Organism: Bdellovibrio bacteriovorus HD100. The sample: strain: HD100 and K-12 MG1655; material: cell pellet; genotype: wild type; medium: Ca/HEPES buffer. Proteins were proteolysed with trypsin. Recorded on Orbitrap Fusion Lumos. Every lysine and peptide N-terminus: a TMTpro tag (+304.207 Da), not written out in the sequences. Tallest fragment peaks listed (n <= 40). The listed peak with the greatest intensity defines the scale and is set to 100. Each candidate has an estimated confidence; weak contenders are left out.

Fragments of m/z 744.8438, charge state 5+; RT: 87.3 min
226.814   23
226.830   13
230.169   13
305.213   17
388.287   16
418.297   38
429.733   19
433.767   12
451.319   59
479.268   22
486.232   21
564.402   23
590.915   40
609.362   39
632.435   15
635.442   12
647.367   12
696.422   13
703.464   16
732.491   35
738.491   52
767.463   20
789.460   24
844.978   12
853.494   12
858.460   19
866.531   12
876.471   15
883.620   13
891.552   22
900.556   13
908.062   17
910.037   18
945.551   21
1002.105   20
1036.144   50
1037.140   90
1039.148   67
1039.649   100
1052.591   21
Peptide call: LATILLNKPVGYVSAQPEPPYQPAIK 90%
Mods: only the fixed ones
Precursor mass error: -0.6 ppm
Bonds covered: 9 of 25
Taxon: Bdellovibrio bacteriovorus
Peak assignments:
305.213	intact tag
418.297	b1
451.319	y1
486.232	int PPYQ
564.402	y2
609.362	y8 2+
635.442	y3
703.464	b4
732.491	y4
738.491	b8 2+
1039.649	b14 2+